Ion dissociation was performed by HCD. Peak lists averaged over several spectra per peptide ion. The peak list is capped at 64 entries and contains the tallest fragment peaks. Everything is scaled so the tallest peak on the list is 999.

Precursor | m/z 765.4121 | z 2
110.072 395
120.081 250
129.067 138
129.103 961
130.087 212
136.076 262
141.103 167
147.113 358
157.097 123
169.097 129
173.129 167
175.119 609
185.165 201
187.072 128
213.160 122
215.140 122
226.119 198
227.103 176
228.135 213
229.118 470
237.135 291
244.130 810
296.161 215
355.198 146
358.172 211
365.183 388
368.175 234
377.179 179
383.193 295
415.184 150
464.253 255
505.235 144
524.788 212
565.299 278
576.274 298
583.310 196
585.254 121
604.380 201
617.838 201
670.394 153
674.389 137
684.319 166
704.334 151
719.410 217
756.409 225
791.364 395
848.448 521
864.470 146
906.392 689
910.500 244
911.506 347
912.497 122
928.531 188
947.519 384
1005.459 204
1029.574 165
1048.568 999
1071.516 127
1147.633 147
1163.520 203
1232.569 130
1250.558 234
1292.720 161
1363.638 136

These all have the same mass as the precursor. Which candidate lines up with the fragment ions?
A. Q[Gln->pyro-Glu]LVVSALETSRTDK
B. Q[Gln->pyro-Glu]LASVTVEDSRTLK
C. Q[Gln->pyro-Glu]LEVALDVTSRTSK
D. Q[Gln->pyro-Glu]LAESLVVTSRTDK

B fits best.

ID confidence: 99%
Fragment matches: 1048.568 y9, 129.103 y1-H2O, 848.448 y7, 365.183 b4-H2O, 947.519 y8, 147.113 y1, 383.193 b4, 565.299 b6-H2O, 464.253 b5-H2O, 756.409 precursor-H2O++, 719.410 y6, 296.161 b3, 130.087 y1-NH3, 524.788 y9++, 604.380 y5, 617.838 y11++, 583.310 b6, 1147.633 y10, 355.198 a4